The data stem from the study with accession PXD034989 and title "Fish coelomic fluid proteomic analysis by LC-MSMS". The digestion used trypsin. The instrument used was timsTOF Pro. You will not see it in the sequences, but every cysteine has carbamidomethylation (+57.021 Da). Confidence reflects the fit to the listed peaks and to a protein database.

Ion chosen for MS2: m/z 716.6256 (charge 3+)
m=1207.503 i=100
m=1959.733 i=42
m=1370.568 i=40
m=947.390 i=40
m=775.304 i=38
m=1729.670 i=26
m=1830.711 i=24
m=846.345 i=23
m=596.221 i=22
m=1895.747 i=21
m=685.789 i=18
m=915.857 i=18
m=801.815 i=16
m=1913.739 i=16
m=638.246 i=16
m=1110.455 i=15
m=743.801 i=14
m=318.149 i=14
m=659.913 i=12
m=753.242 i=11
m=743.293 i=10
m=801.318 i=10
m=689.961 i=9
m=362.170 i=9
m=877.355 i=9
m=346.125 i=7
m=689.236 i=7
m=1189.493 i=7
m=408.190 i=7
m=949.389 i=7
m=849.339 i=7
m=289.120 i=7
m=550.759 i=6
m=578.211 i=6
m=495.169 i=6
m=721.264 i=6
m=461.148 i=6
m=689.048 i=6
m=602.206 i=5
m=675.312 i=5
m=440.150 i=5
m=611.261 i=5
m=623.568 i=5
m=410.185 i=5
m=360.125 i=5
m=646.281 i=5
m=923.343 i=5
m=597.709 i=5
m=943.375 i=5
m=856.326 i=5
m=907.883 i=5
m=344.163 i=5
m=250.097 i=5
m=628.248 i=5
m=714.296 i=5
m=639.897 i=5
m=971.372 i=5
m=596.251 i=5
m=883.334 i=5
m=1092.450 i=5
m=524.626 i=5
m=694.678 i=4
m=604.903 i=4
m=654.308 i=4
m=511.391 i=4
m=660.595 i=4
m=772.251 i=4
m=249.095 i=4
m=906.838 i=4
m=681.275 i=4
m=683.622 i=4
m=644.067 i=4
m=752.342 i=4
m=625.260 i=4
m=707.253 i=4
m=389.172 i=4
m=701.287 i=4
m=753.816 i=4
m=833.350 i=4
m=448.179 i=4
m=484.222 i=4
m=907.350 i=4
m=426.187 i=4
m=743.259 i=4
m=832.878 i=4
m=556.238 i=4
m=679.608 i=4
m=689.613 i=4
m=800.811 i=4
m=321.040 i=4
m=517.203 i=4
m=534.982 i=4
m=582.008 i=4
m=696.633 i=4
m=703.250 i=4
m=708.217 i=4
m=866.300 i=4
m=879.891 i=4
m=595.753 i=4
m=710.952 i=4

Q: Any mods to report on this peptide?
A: Yes. Present: oxidation on M3.

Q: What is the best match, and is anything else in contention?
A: GIM[+15.9949]TEDDYPYTAHDDTCK - secure, 99%

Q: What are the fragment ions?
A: 318.15 (b3), 344.16 (internal PYT-H2O), 346.13 (internal TED), 362.17 (internal PYT), 408.19 (y3), 461.15 (internal TEDD), 638.25 (y5), 685.79 (y11++), 710.95 (precursor-NH3+++), 714.30 (b7-CH4SO), 743.29 (y12++), 743.80 (y12++ isotope), 775.30 (y6), 800.81 (y13++), 846.35 (y7), 856.33 (y14-H2O++), 877.36 (b8-CH4SO), 907.35 (y15-NH3++), 915.86 (y15++), 923.34 (b8-H2O), 947.39 (y8), 1092.45 (y9-H2O), 1110.46 (y9), 1189.49 (y10-H2O), 1207.50 (y10), 1370.57 (y11), 1729.67 (y14), 1830.71 (y15), 1913.74 (y16-CH4SO), 1959.73 (y16-H2O)